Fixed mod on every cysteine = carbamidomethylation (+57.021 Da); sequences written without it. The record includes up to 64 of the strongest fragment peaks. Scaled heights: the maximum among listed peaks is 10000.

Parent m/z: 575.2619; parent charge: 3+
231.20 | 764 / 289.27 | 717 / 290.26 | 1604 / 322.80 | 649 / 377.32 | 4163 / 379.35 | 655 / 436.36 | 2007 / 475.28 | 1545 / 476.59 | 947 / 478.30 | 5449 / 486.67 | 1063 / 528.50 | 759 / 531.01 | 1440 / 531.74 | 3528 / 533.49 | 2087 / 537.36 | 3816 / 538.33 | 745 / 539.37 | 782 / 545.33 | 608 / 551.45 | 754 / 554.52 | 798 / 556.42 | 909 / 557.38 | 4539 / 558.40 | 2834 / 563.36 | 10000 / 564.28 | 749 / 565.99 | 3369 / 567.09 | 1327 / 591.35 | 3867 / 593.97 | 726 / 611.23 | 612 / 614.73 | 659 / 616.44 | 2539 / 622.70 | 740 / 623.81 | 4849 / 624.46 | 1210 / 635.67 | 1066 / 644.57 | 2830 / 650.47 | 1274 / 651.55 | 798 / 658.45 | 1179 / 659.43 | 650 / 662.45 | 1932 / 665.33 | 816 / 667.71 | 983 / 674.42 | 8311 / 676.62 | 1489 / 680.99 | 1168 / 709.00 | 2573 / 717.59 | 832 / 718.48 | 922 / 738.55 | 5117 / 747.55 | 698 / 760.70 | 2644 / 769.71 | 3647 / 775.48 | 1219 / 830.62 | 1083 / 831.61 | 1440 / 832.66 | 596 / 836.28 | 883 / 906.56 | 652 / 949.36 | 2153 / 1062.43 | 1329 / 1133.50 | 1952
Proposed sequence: DDDETEMIIALTSDR (almost certain)
Modifications: none
Chemical formula: C69H114N18O31S
Matched intensity: 49%
Backbone bonds with an ion: 8 of 14
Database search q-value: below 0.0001
Precursor neutral mass: 1722.764 Da
Residues whose order the peaks leave open: D3-M7, D14-R15
Peaks accounted for: y2 +DR 290.26 | y3 +S 377.32 | y4 +T 478.30 | y5 +L 591.35 | y6 +A 662.45 | y7 +I 775.48 | y13++ 747.55 | b2 +DD 231.20 | b7 836.28 | b8 +I 949.36 | b9 +I 1062.43 | b9++ 531.74 | b10 +A 1133.50 | b11++ +L 623.81 | b12++ +T 674.42 | y7-H2O++ 379.35 | y10-H2O++ 565.99 | y11-H2O++ 616.44 | y12-H2O++ 680.99 | y13-H2O++ 738.55 | b12-H2O++ 665.33 | b13-H2O++ 709.00 | b4 or b8++ 475.28

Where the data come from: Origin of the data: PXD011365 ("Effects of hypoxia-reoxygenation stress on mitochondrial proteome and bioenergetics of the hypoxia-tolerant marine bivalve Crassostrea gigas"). The sample material stems from Magallana gigas. Recorded for this sample: material: gill mitochondria; extract: phosphoprotein-enriched mitochondrial proteins. The proteins underwent trypsin digestion. MS2 resolution: low (0.5 m/z tolerance).